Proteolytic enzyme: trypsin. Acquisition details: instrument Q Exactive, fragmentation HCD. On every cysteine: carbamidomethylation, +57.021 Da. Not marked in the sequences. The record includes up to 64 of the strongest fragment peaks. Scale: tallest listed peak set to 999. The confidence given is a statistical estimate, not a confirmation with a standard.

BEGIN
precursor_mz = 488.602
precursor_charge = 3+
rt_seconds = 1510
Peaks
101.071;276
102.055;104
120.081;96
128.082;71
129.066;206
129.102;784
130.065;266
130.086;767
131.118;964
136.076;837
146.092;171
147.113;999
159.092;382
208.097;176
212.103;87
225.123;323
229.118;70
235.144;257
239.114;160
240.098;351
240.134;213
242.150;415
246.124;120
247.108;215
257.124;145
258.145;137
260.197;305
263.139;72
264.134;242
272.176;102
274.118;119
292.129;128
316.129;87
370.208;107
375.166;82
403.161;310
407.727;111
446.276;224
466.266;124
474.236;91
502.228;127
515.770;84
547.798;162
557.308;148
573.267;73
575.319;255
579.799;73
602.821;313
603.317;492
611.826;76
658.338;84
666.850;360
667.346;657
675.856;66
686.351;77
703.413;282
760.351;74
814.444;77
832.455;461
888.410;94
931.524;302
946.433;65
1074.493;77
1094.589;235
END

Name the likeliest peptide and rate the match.
LQQYVEKEWIK
Chance of being right: 99%

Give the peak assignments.
| m/z | ion |
|---|---|
| 101.071 | Imm-Q |
| 102.055 | Imm-E |
| 129.102 | y1-H2O |
| 130.086 | y1-NH3 |
| 136.076 | Imm-Y |
| 147.113 | y1 |
| 159.092 | Imm-W |
| 225.123 | b2-NH3 |
| 229.118 | internal VE |
| 235.144 | internal YV-CO |
| 240.134 | internal EK-H2O |
| 242.150 | b2 |
| 257.124 | internal QQ |
| 258.145 | internal EK |
| 260.197 | y2 |
| 263.139 | internal YV |
| 264.134 | internal QY-CO |
| 292.129 | internal QY |
| 316.129 | internal EW |
| 370.208 | b3 |
| 407.727 | y6-H2O²⁺ |
| 446.276 | y3 |
| 466.266 | y7²⁺ |
| 547.798 | y8²⁺ |
| 557.308 | y4-H2O |
| 573.267 | internal EKEW |
| 575.319 | y4 |
| 602.821 | y9-H2O²⁺ |
| 603.317 | y9-NH3²⁺ |
| 611.826 | y9²⁺ |
| 666.850 | y10-H2O²⁺ |
| 667.346 | y10-NH3²⁺ |
| 675.856 | y10²⁺ |
| 703.413 | y5 |
| 814.444 | y6-H2O |
| 832.455 | y6 |
| 931.524 | y7 |
| 1094.589 | y8 |

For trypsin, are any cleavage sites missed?
Total missed: 1 (after K7).